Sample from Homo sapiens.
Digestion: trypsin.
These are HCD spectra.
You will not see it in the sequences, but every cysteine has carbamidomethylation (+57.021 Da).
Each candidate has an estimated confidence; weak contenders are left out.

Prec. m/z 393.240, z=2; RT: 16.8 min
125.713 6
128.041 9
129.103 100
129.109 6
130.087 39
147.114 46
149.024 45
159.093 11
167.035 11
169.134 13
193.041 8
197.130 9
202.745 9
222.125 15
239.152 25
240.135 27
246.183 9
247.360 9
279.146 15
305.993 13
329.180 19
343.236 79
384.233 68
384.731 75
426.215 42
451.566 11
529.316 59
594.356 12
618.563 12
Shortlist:
* QKWPVK 0.95
Mods: none; Calculated monoisotopic mass: 784.4596 Da; Explained intensity: 75%; Bonds covered: 4 of 5; Source protein: Molybdopterin synthase catalytic subunit (MOCS2, O96007); Residues: 112-117; Species: Homo sapiens; Measured neutral mass: 784.465 Da; Order not shown by the fragments: Q1-K2
Assignments: y1 +K (147.114); y2 +V (246.183); y3 +P (343.236); y4 +W (529.316); y1-H2O (129.103); y1-NH3 (130.087); b2-H2O (239.152); b2-NH3 (240.135); b3-NH3 (426.215); prec-H2O++ (384.233); prec-NH3++ (384.731); int PV-CO (169.134); int PV (197.130); immonium W (159.093)